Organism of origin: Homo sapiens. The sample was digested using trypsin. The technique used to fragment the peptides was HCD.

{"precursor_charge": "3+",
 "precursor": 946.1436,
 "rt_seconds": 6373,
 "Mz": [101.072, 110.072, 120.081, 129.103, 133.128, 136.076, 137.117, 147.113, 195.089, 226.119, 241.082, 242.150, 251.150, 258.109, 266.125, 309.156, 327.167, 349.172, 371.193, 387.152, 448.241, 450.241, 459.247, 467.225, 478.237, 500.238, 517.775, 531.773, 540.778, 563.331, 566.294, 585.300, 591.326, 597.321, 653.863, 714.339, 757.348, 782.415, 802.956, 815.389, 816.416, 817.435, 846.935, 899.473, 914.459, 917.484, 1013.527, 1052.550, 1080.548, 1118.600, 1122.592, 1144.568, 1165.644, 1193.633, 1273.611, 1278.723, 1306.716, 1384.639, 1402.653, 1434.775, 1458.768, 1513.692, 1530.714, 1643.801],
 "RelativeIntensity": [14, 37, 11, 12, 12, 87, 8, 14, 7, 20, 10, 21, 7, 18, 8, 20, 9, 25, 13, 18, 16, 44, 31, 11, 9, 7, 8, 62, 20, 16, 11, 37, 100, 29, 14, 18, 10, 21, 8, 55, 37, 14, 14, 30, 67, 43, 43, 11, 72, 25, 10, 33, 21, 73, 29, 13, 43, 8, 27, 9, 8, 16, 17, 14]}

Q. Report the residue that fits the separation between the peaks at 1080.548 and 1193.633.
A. Peak-to-peak difference 113.085; matches leucine or isoleucine (L/I), residue mass 113.084.

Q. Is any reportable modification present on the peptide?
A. The answer is no.

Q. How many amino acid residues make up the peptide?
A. Length: 24 residues.

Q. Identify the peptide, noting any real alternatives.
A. RGTYLPQTYIIQEEMVVTEHVSDK (prob. 99%)

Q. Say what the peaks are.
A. 591.326 (b(5)), 136.076 (Imm-Y), 1193.633 (b(10)), 1080.548 (b(9)), 914.459 (y(8)), 531.773 (b(9)-H2O 2+), 815.389 (y(7)), 450.241 (b(8)-H2O 2+), 917.484 (b(8)), 1306.716 (b(11)), 1013.527 (y(9)), 585.300 (y(5)), 110.072 (Imm-H), 1144.568 (y(10)), 459.247 (b(8) 2+), 899.473 (b(8)-H2O), 597.321 (b(10) 2+), 1273.611 (y(11)), 1402.653 (y(12)), 349.172 (y(3)), 242.150 (int(IQ)), 782.415 (b(13) 2+), 1165.644 (a(10)), 309.156 (int(PQT-H2O)), 226.119 (int(PQ)), 540.778 (b(9) 2+), 387.152 (int(QEE)), 258.109 (int(QE)), 714.339 (y(6)), 1530.714 (y(13)), 563.331 (a(5)), 1513.692 (y(13)-NH3), 448.241 (y(4)), 101.072 (Imm-Q), 1643.801 (y(14)), 147.113 (y(1)), 846.935 (b(14) 2+), 653.863 (b(11) 2+), 1278.723 (a(11)), 371.193 (int(IQE)), 129.103 (y(1)-H2O), 467.225 (int(VTEH)), 1052.550 (a(9)), 757.348 (y(13)-NH3 2+), 478.237 (b(4)), 327.167 (int(PQT)), 1434.775 (b(12)), 1384.639 (y(12)-H2O), 500.238 (int(IQEE))

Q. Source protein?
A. Integral membrane protein 2C (ITM2C, Q9NQX7), residues 188 to 211.

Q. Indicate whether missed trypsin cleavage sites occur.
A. 1, after R1.

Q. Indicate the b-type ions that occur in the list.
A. b4, b5, b8, b9, b10, b11, b12, b13 and b14.